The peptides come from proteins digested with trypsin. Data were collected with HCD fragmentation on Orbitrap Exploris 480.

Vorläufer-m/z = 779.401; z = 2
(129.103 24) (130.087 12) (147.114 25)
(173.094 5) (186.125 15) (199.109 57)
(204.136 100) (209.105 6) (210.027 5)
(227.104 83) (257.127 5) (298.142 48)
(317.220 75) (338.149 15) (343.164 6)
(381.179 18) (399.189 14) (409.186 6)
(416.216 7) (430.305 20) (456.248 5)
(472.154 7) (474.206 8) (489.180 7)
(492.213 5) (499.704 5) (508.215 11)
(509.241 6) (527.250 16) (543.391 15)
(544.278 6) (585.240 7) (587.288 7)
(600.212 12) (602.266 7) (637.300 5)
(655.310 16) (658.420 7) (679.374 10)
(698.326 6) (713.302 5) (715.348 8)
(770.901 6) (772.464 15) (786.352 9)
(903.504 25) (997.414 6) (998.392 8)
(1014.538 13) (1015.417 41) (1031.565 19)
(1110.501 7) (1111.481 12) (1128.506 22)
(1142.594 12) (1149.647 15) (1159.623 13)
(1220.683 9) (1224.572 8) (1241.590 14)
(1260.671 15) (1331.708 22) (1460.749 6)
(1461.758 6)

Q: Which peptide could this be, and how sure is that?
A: PEATQQMNDLIIGK
Assignment confidence: 99%

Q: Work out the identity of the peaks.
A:
129.103 → y1-18
130.087 → y1-17
147.114 → y1
173.094 → internal-AT
186.125 → y2-18
199.109 → a2
204.136 → y2
227.104 → b2
257.127 → internal-QQ
298.142 → b3
317.220 → y3
343.164 → internal-NDL
381.179 → b4-18
399.189 → b4
430.305 → y4
456.248 → internal-NDLI
474.206 → internal-MNDL
489.180 → internal-QMND
509.241 → b5-18
527.250 → b5
543.391 → y5
637.300 → b6-18
655.310 → b6
658.420 → y6
772.464 → y7
786.352 → b7
903.504 → y8
997.414 → b9-18
998.392 → b9-17
1014.538 → y9-17
1015.417 → b9
1031.565 → y9
1110.501 → b10-18
1111.481 → b10-17
1128.506 → b10
1142.594 → y10-17
1159.623 → y10
1224.572 → b11-17
1241.590 → b11
1260.671 → y11
1331.708 → y12
1460.749 → y13
1461.758 → y13 isotope

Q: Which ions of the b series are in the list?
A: b2, b3, b4, b5, b6, b7, b9, b10 and b11.